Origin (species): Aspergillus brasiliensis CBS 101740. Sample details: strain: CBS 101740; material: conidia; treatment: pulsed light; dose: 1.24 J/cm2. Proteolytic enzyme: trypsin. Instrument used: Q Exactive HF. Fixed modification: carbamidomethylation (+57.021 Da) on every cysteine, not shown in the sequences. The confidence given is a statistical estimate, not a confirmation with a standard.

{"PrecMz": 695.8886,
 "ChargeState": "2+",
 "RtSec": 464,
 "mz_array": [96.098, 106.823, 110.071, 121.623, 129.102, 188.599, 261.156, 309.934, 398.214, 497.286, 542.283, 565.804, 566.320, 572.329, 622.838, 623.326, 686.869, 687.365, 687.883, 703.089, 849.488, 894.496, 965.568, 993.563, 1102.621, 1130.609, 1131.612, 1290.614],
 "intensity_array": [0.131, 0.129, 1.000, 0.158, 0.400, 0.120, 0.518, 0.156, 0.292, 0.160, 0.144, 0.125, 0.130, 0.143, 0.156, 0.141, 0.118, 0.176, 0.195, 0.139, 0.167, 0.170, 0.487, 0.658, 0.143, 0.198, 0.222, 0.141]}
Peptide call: TFHRPVVGVHNK
Assignment confidence: 90%
Runners-up: nothing close
Mods: none
Calculated monoisotopic mass: 1389.7630 Da
Mass error: -0.2 ppm
Bond coverage: 5 of 11
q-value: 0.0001
Organism: Aspergillus brasiliensis
Precursor neutral mass: 1389.763 Da
Residues whose order the peaks leave open: T1-R4, P5-G8
Peak identities:
y2 +NK 261.156
y3 +H 398.214
y4 +V 497.286
y8 849.488
b4 542.283
b8 894.496
b9 +V 993.563
b10 +H 1130.609
b10²⁺ 565.804
b11²⁺ +N 622.838
y1-H2O 129.102
a9 965.568
a10 1102.621
parent-NH3²⁺ 687.365
imm H 110.071
b10 M+1 1131.612